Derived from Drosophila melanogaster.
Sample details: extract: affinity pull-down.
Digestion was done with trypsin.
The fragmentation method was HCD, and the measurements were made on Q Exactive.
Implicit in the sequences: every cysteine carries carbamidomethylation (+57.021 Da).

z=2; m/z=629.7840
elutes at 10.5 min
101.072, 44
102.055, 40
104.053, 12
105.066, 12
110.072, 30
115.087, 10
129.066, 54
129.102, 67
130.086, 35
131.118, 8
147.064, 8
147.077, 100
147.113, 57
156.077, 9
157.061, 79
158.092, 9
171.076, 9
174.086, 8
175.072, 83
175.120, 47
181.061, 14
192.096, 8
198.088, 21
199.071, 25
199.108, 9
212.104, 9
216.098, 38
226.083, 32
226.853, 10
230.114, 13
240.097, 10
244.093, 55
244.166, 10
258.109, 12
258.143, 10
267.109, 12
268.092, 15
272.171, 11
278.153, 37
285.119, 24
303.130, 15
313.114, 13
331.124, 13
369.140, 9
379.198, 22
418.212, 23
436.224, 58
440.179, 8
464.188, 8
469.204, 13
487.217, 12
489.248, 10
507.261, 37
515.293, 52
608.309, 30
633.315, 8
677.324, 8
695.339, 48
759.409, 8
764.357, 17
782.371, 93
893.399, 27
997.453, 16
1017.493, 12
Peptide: SSSSQSSTAGTMK
Probability: 99%
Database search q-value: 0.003
Protein match: Dehydrogenase/reductase 4 (Dhrs4, Q9VRJ4)
Position in protein: 55-67
Precursor neutral mass: 1257.553 Da
Annotation: [(101.07, "imm(Q)"), (104.05, "imm(M)"), (129.07, "int AG"), (129.10, "y(1)-H2O+"), (130.09, "y(1)-NH3+"), (147.08, "a(2)+"), (147.11, "y(1)+"), (157.06, "b(2)-H2O+"), (175.07, "b(2)+"), (198.09, "int SQ-H2O"), (212.10, "int TAG-H2O"), (216.10, "int SQ"), (230.11, "int TAG"), (244.09, "b(3)-H2O+"), (278.15, "y(2)+"), (285.12, "int SSQ-H2O"), (303.13, "int SSQ"), (331.12, "b(4)-H2O+"), (379.20, "y(3)+"), (418.21, "y(4)-H2O+"), (436.22, "y(4)+"), (489.25, "y(5)-H2O+"), (507.26, "y(5)+"), (608.31, "y(6)+"), (677.32, "y(7)-H2O+"), (695.34, "y(7)+"), (764.36, "y(8)-H2O+"), (782.37, "y(8)+"), (893.40, "y(9)-NH3+"), (997.45, "y(10)+")]